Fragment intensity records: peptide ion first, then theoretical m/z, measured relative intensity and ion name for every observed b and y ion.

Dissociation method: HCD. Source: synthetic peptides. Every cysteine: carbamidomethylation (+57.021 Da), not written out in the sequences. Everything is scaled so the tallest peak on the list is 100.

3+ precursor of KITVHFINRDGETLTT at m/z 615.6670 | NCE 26
120.066 44 y1
221.113 48 y2
242.186 2 b2
290.184 3 b5++
334.197 1 y3
343.234 1 b3
363.719 3 b6++
420.261 2 b7++
435.245 1 y4
442.302 3 b4
555.333 2 b9++
579.361 5 b5
612.846 3 b10++
633.820 1 y11++
641.357 2 b11++
702.349 1 y12++
705.878 11 b12++
726.430 2 b6
751.884 1 y13++
756.402 56 b13++
802.407 3 y14++
812.944 100 b14++
839.514 1 b7
858.949 5 y15++
863.468 46 b15++
1006.480 2 y9
1119.564 1 y10

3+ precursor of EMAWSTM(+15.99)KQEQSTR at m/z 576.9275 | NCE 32
175.119 15 y1
261.090 19 b2
276.167 3 y2
332.127 7 b3
363.199 17 y3
438.730 12 y7++
491.257 27 y4
512.248 22 y8++
562.772 28 y9++
606.288 100 y10++
620.300 33 y5
699.328 38 y11++
734.846 43 y12++
748.358 37 y6
800.366 3 y13++
876.453 21 y7
1023.489 4 y8
1124.536 2 y9
1211.568 4 y10

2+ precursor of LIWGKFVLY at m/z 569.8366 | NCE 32
182.081 87 y1
227.175 50 b2
295.165 28 y2
413.255 5 b3
470.276 5 b4
598.371 7 b5
669.397 10 y5
726.419 41 y6
745.440 26 b6
844.508 44 b7
912.498 100 y7
957.592 12 b8

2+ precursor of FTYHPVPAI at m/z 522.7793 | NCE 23
132.102 38 y1
203.139 6 y2
249.123 8 b2
300.192 86 y3
323.653 1 b5++
373.187 10 b6++
399.260 1 y4
421.713 22 b7++
449.245 1 y8++
457.232 24 b8++
496.313 5 y5
549.246 17 b4
633.372 1 y6
646.298 4 b5
745.367 100 b6
796.435 12 y7
842.420 3 b7
897.483 5 y8
913.457 77 b8

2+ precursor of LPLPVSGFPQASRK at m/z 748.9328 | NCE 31
147.113 3 y1
211.144 54 b2
303.214 1 y2
324.228 17 b3
390.246 2 y3
421.281 3 b4
461.283 2 y4
489.262 7 y9++
520.349 3 b5
538.796 2 y10++
587.322 100 y11++
607.381 1 b6
643.864 16 y12++
675.880 2 b13++
686.394 30 y6
692.391 17 y13++
811.471 2 b8
833.463 4 y7
890.484 14 y8
977.516 29 y9
1076.585 10 y10
1173.637 76 y11
1286.722 15 y12
1383.774 1 y13

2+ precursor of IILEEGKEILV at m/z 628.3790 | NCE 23
118.086 17 y1
227.175 84 b2
231.170 48 y2
340.259 17 b3
344.254 1 y3
456.755 14 b8++
469.302 12 b4
473.297 1 y4
513.297 20 b9++
515.295 16 y9++
569.840 19 b10++
571.837 2 y10++
598.345 9 b5
601.392 2 y5
655.366 2 b6
658.413 19 y6
783.461 3 b7
787.456 24 y7
912.504 62 b8
916.499 34 y8
1025.588 100 b9
1029.583 90 y9
1138.672 23 b10
1142.667 5 y10

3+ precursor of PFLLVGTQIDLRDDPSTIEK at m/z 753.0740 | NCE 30
147.113 16 y1
245.128 100 b2
276.155 17 y2
358.213 94 b3
389.239 6 y3
471.297 40 b4
490.287 3 y4
570.365 13 b5
587.309 29 y10++
674.372 56 y6
701.365 3 y12++
765.394 8 y13++
789.399 6 y7
792.425 5 b14++
815.918 15 y14++
844.429 98 y15++
884.467 4 b16++
893.963 88 y16++
950.505 68 y17++
1007.047 84 y18++
1080.581 18 y19++